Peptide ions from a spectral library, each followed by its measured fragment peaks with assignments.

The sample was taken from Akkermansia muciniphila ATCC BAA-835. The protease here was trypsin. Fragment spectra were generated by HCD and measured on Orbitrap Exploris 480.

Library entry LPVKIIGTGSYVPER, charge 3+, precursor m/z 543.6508
101.071	8	?
129.102	30	?
130.086	12	?
136.076	33	immonium Y
147.113	29	?
169.133	5	?
173.129	14	?
175.119	17	y1
183.150	5	a2
197.129	4	?
200.139	22	?
201.107	9	y3(2+)
211.144	6	b2
223.108	4	?
228.135	24	?
235.145	5	?
251.103	4	?
260.197	20	?
272.171	4	?
284.198	4	int. IIG
293.171	7	?
325.226	6	int. PVK
341.217	5	?
357.200	13	?
373.282	6	?
373.708	6	?
384.188	9	y3-17
401.215	100	y3
413.743	8	?
418.256	4	?
438.309	9	b4
451.777	10	?
486.269	12	?
500.283	38	y4
501.272	6	?
516.300	6	?
534.826	8	?
551.387	7	b5
585.336	23	?
629.381	5	?
660.372	4	y12(2+)
663.345	28	y5
709.465	4	?
713.394	55	?
746.405	41	?
750.375	14	y6
757.449	5	?
758.437	6	y14(2+)
798.486	20	?
807.398	18	y7
826.479	50	?
853.518	4	?
859.486	11	?
879.570	4	b9
886.484	12	?
911.572	11	?
939.564	30	?
948.600	7	b10-18
957.586	4	?
965.470	15	y9
966.599	5	b10
1078.555	11	y10
1129.663	5	b11
1191.629	5	y11
Match confidence: 0.99

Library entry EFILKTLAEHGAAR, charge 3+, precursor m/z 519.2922
102.055	14	a1
110.071	36	immonium H
120.081	14	immonium F
129.102	64	?
175.119	11	y1
187.145	11	int. TL-28
197.165	3	?
199.181	9	int. IL-28
215.140	6	int. TL
227.176	3	int. IL
231.113	22	?
233.165	7	int. FI-28
242.186	16	int. LK
246.156	3	y2
249.123	74	a2
256.141	39	y5(2+)
259.107	12	b2-18
261.161	4	int. FI
277.118	55	b2
311.657	7	y6-18(2+)
317.192	8	y3
320.663	7	y6(2+)
343.234	6	int. LKT
344.198	5	?
351.867	3	?
356.180	14	y7(2+)
371.229	4	?
372.192	13	b3-18
374.215	84	y4
389.561	7	y11(3+)
390.203	13	b3
412.723	15	y8(2+)
414.272	5	int. KTLA
415.218	4	int. TLAE
427.255	16	y12(3+)
454.240	9	y9-18(2+)
456.316	3	int. ILKT
463.246	48	y9(2+)
476.278	16	y13(3+)
485.280	3	b4-18
507.284	10	?
511.273	52	y5
513.288	73	precursor-18(3+)
527.292	100	y10(2+)
543.311	7	?
574.829	9	y11-18(2+)
582.826	4	b10-18(2+)
583.836	64	y11(2+)
631.368	3	y12-18(2+)
640.331	22	?
640.356	21	?
640.879	17	?
641.323	5	?
656.405	5	?
711.353	51	y7
713.910	4	y13(2+)
714.415	10	b6-18
824.439	33	y8
827.505	3	b7-18
907.477	8	y9-18
916.541	4	?
925.485	60	y9
1027.588	4	b9-18
1053.580	11	y10
Match confidence: 0.99

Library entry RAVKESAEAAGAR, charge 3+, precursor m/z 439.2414
102.055	20	immonium E
110.071	11	?
113.071	4	?
115.086	4	?
129.102	40	?
130.086	4	?
131.081	11	int. SA-28
147.113	5	?
158.092	6	y1-17
159.077	10	int. SA
173.093	4	int. AE-28
175.119	19	y1
185.165	5	?
195.111	4	?
199.071	5	?
201.086	8	int. AE
246.155	5	y2
278.680	9	?
283.674	31	b5-18(2+)
286.150	6	y3-17
288.119	4	int. ESA
292.679	20	b5(2+)
299.219	17	a3
303.178	38	y3
322.196	9	?
327.215	34	b3
332.680	12	?
336.196	17	b6(2+)
344.240	19	?
348.711	11	?
349.206	7	?
357.189	4	y4-17
357.717	25	?
362.707	8	b7-18(2+)
371.713	9	b7(2+)
374.214	58	y4
382.214	5	?
421.219	5	?
422.233	10	?
427.233	8	b8-18(2+)
429.706	4	?
430.213	11	?
433.237	20	precursor-18(3+)
436.231	10	b8(2+)
436.748	4	?
445.252	100	y5
449.244	6	?
455.309	30	b4
457.758	6	?
462.747	5	b9-18(2+)
471.753	12	b9(2+)
527.289	4	?
556.273	14	?
556.370	4	?
566.339	9	b5-18
574.294	73	y6
584.354	19	b5
645.333	32	y7
664.347	10	?
714.365	5	?
732.364	32	y8
742.418	5	b7
861.393	5	y9
871.456	4	b8
Match confidence: 0.99